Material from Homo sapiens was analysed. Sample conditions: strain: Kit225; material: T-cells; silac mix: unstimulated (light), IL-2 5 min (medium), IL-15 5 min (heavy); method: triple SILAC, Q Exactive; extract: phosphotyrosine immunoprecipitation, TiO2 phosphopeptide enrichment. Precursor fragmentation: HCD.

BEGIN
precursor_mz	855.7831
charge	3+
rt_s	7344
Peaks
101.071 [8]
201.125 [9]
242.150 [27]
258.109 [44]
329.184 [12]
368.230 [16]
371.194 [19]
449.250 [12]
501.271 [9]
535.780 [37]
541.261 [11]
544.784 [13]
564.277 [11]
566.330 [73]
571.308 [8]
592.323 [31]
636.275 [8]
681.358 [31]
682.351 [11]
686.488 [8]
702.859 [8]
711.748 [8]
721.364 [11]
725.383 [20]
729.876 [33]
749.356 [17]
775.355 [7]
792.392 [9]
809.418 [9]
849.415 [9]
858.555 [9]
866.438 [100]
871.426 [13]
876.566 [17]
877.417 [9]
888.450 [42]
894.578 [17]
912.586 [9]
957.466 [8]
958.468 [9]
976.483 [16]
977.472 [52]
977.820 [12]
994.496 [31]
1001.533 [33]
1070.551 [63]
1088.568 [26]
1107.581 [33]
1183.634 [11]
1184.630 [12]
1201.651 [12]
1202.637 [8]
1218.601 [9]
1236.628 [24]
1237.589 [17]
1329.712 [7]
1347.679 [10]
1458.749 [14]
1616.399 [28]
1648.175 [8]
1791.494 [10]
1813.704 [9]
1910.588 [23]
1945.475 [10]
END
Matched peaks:
- 368.230: y3
- 566.330: y5
- 681.358: y6
- 809.418: y7
- 866.438: y8
- 994.496: y9
- 1107.581: y10
- 1236.628: y11
- 725.383: b7
- 888.450: b8
- 1001.533: b9
- 1088.568: b10
- 1201.651: b11
- 1329.712: b12
- 1458.749: b13
- 792.392: y7-NH3
- 849.415: y8-NH3
- 976.483: y9-H2O
- 977.472: y9-NH3
- 871.426: b8-NH3
- 1070.551: b10-H2O
- 1183.634: b11-H2O
- 1184.630: b11-NH3
- 201.125: int LS
- 242.150: int LQ
- 258.109: int QE
- 329.184: int LNT
- 371.194: int LQE
- 449.250: int PTHL
- 541.261: int PLNTD
- 101.071: imm(Q)
Interpretation: LPLNTDAYLSLQELQGQDPTHLV
Estimated probability: 0.99
Other possibilities: none in contention
Mods: none
Molecular formula: C114H181N29O38
Theoretical neutral mass: 2564.3122 Da
Error: +5.9 ppm
Protein match: Interleukin-2 receptor subunit beta (IL2RB, P14784)
Protein positions: 529-551
Species: Homo sapiens
Order not shown by the fragments: L1-A7, P19-T20, H21-V23